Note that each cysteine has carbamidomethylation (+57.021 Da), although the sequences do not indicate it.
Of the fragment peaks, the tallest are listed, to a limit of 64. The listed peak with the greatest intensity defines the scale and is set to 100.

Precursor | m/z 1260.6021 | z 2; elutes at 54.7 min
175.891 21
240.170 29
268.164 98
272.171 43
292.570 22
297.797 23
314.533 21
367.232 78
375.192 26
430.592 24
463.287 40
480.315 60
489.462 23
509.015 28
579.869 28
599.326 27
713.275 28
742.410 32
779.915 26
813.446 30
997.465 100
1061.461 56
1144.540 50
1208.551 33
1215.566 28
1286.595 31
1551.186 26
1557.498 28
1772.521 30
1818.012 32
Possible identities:
1. [+26.0157]-QIVLFDAIEDAAFPEVNNM[+15.9949]EGR 0.40
Observed mass: 2519.190 Da
Peaks accounted for:
- 1061.461: y9
- 268.164: b2
- 367.232: b3
- 480.315: b4
- 742.410: b6
- 813.446: b7
- 997.465: y9-64
- 1144.540: y10-64
- 1215.566: y11-64
- 463.287: b4-17
- 240.170: a2

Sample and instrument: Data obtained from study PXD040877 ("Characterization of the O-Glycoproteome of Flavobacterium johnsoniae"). The origin of the sample is Flavobacterium johnsoniae UW101. Experimental condition: strain: UW101; material: soluble fraction; extract: SDS-PAGE gel bands, trypsin digest. Cleavage enzyme: trypsin. Tandem mass spectra were obtained on Orbitrap Fusion Lumos.